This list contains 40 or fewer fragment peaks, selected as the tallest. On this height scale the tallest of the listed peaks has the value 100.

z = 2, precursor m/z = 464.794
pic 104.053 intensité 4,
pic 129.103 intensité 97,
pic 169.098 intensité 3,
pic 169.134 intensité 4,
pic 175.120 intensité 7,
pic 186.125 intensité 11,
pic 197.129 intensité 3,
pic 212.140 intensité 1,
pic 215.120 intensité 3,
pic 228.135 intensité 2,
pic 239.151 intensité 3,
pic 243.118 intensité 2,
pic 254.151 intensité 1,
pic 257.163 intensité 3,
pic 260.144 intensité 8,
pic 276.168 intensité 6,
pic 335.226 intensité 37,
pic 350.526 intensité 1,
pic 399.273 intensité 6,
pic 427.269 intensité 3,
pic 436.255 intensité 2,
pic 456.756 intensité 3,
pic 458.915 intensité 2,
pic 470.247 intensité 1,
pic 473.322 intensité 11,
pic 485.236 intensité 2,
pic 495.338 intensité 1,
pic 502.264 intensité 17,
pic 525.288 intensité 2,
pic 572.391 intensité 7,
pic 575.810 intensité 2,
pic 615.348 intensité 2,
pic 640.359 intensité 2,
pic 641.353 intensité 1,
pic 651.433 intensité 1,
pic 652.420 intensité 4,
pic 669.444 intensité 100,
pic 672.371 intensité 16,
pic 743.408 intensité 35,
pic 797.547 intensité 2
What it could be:
1. MKPVGLKR (99%)
Mods: none; Molecular formula: C41H77N13O9S; Theoretical neutral mass: 927.5688 Da; Intensity explained: 47%; Backbone bonds with an ion: 5 of 7; Protein: Amino acid/polyamine transporter I (DEACI_1035, A0A8S0WEU2); Residues: 1-8; Observed mass: 927.573 Da
Interpreted peaks: y1 = 175.120; y4 = 473.322; y5 = 572.391; y6 = 669.444; y6(2+) = 335.226; y7 = 797.547; y7(2+) = 399.273; b2 = 260.144; y6-NH3 = 652.420; b2-NH3 = 243.118; internal PV-CO = 169.134; internal PV = 197.129; internal PVG = 254.151; Imm-M = 104.053
Probable second peptide in the scan: GKAGLPETR/2 at m/z 464.77, with b2 = 186.125; b3 = 257.163; y2 = 276.168; b5 = 427.269; y4 = 502.264; y5 = 615.348; y6 = 672.371; y7 = 743.408

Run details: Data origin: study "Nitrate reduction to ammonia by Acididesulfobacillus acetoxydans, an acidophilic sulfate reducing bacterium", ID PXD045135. Sample source (organism): Acididesulfobacillus acetoxydans. Protease for the digest: trypsin. Measured on Orbitrap Exploris 480 (HCD).